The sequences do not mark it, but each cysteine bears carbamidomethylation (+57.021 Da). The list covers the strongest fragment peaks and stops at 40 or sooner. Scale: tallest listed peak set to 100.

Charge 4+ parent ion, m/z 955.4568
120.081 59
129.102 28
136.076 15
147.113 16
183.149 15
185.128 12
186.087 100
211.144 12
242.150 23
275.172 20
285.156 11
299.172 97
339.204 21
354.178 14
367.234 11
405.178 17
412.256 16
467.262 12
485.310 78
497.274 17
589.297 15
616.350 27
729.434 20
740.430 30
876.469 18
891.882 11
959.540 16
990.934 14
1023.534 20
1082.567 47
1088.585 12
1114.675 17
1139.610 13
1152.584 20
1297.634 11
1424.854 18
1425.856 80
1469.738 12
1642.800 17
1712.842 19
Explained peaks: no ion series assigned
Matches: unknown

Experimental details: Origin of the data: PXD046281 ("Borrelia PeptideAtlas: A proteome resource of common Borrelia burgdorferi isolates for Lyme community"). The sample was taken from Borreliella burgdorferi. Sample details: run type: fraction series; strain: B31-5A4; extract: total proteome, high pH reversed-phase fractionation; fraction: fraction 10.